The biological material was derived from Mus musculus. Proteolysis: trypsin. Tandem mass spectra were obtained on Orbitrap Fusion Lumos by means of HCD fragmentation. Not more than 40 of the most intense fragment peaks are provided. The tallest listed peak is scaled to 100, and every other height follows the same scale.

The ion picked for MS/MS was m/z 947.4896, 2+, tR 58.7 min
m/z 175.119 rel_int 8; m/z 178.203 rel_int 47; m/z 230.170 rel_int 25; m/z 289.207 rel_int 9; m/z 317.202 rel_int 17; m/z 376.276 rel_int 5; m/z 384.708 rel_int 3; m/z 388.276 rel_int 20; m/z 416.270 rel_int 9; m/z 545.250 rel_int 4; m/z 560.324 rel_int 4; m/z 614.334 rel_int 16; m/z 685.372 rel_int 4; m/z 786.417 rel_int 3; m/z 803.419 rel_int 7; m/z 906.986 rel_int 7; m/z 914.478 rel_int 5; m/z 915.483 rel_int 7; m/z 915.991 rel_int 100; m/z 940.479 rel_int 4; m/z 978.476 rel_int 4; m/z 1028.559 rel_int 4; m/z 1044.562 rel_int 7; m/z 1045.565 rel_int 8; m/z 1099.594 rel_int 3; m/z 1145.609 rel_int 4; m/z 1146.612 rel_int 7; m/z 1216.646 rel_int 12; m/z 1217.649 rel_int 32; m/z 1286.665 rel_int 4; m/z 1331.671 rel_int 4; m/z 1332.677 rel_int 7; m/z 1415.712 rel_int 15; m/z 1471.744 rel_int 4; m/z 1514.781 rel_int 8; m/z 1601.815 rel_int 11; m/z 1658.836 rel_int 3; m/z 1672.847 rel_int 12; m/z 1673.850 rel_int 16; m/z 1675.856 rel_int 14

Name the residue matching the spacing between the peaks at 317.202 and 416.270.
A residue mass of 99.068, that of valine (V), matches the observed gap of 99.068.

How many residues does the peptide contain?
Peptide length = 15 residues.

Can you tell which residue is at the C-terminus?
Residue: arginine (R).

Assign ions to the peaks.
175.12: y1; 803.42: y7; 1044.56: y9; 1145.61: y10; 1216.65: y11; 1331.67: y12; 317.20: b1; 416.27: b2; 978.48: b7; 545.25: y4-NH3; 614.33: b4-CH4SO; 685.37: b5-CH4SO; 786.42: b6-CH4SO; 914.48: b7-CH4SO; 289.21: a1; 388.28: a2; 230.17: cleaved tag; 1045.57: y9 iso1; 1332.68: y12 iso1

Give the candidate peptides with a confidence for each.
  (+229.16)-SVM(+15.99)DATQIAGLNC(+57.02)LR 99%

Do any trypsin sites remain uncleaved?
The peptide contains none.

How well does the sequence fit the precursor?
The calculated value is m/z 947.4898, and the resulting error is -0.2 ppm.